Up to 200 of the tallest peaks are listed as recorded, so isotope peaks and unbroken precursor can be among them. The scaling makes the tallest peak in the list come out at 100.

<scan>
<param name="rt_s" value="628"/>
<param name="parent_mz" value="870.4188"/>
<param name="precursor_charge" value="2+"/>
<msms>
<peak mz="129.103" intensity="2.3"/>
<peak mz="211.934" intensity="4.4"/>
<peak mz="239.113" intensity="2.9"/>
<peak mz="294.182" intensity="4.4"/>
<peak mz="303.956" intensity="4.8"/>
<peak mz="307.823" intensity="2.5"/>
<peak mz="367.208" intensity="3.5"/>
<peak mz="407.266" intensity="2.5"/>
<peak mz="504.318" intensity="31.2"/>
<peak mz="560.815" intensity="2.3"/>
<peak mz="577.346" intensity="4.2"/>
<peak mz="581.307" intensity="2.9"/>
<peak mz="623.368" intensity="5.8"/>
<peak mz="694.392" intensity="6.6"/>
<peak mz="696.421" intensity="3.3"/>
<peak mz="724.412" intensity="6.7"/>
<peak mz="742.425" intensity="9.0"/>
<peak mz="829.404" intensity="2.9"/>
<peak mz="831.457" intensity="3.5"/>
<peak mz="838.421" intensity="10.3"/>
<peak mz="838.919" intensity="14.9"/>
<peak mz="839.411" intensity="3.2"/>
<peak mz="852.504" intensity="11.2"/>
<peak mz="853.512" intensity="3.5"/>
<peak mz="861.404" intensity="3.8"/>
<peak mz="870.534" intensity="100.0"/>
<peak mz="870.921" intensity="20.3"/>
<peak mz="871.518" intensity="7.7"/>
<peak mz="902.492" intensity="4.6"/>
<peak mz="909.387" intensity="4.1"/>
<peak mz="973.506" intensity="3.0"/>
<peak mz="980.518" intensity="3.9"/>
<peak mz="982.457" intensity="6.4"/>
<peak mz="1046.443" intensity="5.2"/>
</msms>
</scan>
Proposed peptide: KVDTHIHAAAC[Carbamidomethyl]M[Oxidation]NQK (very likely)
Modified residues: carbamidomethylation on C11 and oxidation on M12
Elemental formula: C71H118N24O23S2
Theoretical neutral mass: 1738.8243 Da
Precursor error: -0.7 ppm
Explained intensity: 22%
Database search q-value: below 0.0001
Fragment ions: y1-H2O (129.103), b5 (581.307), b6 (694.392), b7 (831.457), prec-CH4SO++ (838.421), prec-CH4SO++ isotope (838.919), prec-H2O++ (861.404), b8 (902.492), y8 (909.387), b9 (973.506), y9-CH4SO (982.457), y9 (1046.443)

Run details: The sample is from Mus musculus. Tissue proteins run briefly into an SDS-PAGE gel, single band excised, trypsin digested; label-free shotgun LC-MS/MS on a Q Exactive HF; Mascot search against mouse SwissProt. The protease used was trypsin. Instrument and fragmentation method: Q Exactive HF, HCD.